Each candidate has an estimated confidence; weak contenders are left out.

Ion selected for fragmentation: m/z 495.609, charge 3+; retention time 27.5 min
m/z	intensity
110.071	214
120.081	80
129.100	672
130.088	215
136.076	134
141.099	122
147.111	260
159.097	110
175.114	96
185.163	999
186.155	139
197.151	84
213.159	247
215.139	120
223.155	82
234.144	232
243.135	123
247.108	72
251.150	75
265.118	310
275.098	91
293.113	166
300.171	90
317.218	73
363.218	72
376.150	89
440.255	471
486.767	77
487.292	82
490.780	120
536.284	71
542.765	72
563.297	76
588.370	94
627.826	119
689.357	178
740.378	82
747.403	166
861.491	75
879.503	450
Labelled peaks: {"imm. H": 110.07, "y1-NH3": 130.09, "imm. Y": 136.08, "y1": 147.11, "a2": 185.16, "b2": 213.16, "int IE-CO": 215.14, "int IE": 243.14, "int YT-H2O": 247.11, "int YT": 265.12, "int EY": 293.11, "y3": 317.22, "y7++": 363.22, "y9++": 440.26, "y10++": 490.78, "int PGHTAV": 563.30, "y6": 588.37, "y12-H2O++": 627.83, "y9-H2O": 861.49, "y9": 879.50}
Ranked matches: {"VIEYTPGHTAVGIK": "99%"}
Elemental formula: C68H109N17O20 | Theoretical neutral mass: 1483.8035 Da | Bond coverage: 7 of 13 | Precursor neutral mass: 1483.805 Da

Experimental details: This sample is of Musa AAB Group origin. Experimental condition: material: fruit pulp; extract: phenol extraction, ammonium acetate precipitation, tryptic digest. The protease here was trypsin. Data were collected on Q Exactive.